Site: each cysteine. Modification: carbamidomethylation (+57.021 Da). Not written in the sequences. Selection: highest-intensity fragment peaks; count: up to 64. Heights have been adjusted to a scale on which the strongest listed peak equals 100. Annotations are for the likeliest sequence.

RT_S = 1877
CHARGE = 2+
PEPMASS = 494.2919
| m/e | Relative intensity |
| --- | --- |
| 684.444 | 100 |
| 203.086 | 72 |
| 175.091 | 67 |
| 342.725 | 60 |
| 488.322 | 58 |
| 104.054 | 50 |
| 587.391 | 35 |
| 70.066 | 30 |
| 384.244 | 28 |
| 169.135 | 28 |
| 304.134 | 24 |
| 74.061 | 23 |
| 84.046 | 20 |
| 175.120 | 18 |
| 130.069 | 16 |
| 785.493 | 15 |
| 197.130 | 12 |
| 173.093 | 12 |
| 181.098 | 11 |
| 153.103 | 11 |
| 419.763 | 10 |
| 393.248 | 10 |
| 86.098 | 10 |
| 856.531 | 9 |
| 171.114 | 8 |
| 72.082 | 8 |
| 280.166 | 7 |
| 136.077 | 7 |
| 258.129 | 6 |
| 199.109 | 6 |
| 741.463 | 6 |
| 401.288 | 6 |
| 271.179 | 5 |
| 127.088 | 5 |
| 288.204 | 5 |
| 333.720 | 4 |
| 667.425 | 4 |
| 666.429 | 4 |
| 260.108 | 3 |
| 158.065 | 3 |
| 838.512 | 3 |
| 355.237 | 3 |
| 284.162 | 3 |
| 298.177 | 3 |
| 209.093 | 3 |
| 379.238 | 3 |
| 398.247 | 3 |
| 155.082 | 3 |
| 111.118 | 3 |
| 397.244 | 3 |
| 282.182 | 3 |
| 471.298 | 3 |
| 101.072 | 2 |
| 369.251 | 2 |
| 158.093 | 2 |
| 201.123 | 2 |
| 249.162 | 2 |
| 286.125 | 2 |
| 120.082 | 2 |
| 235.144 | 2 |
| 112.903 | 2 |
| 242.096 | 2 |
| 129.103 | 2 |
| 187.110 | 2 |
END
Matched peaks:
175.120,y1
288.204,y2
401.288,y3
488.322,y4
587.391,y5
684.444,y6
342.725,y6++
785.493,y7
393.248,y7++
856.531,y8
203.086,b2
304.134,b3
158.093,y1-NH3
271.179,y2-NH3
471.298,y4-NH3
666.429,y6-H2O
333.720,y6-H2O++
384.244,y7-H2O++
838.512,y8-H2O
419.763,y8-H2O++
286.125,b3-H2O
175.091,a2
155.082,AT-H2O internal
169.135,PV-CO internal
171.114,TP-CO internal
173.093,AT internal
181.098,TP-H2O internal
187.110,VS internal
197.130,PV internal
199.109,TP internal
201.123,SI internal
280.166,TPV-H2O internal
284.162,PVS internal
298.177,TPV internal
397.244,PVSI internal
70.066,P immonium
72.082,V immonium
74.061,T immonium
86.098,L/I immonium
104.054,M immonium
Candidate: MATPVSILR
Conf.: 99%
Other contenders: none
Precursor error: +11.1 ppm | Intensity explained: 87% | Organism: Influenza B | Residues the ladder does not order: none

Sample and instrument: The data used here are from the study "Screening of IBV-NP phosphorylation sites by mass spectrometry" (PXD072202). Species listed for the study: Influenza B virus and Influenza B virus (B/Yamanashi/61/2008). The proteins underwent trypsin digestion. Instrument = Q Exactive.